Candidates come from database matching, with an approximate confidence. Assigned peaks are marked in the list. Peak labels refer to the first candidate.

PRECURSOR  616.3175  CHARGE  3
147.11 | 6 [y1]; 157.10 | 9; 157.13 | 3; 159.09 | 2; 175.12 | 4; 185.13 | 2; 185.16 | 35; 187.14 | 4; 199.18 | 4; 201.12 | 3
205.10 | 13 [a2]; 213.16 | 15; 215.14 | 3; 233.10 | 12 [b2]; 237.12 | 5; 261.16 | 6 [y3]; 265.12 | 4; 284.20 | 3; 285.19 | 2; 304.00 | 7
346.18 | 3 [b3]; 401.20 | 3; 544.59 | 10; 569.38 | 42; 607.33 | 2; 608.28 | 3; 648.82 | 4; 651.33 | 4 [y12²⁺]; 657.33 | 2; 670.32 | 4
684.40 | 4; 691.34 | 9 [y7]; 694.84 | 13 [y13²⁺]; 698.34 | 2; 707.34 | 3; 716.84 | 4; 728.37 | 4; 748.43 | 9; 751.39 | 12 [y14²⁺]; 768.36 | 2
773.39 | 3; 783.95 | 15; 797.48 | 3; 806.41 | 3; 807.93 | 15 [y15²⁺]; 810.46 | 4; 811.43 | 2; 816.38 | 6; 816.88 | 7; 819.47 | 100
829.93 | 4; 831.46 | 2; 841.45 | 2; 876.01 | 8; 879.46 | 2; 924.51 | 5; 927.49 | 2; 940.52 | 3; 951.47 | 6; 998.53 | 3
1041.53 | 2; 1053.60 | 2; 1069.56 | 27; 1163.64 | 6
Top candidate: TMIISPERLDPFADGGK
Probability: 90%
Formula: C81H131N21O26S
Calculated monoisotopic mass: 1845.9295 Da
Precursor error: +0.6 ppm
Bonds covered: 7 of 16
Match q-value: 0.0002
From protein: Splicing factor 3B subunit 1 (SF3B1, A0AAA9TIM0)
Protein positions: 134-150
Residues the ladder does not order: T1-M2, P6-D10, P11-D14

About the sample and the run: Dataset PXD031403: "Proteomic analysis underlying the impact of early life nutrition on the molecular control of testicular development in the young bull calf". The biological material was derived from Bos taurus. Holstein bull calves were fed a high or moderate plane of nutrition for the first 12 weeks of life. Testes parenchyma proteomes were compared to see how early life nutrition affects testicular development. The sample: material: testes parenchyma. Peptides were produced with trypsin as the protease. Spectra were recorded on Q Exactive using HCD fragmentation.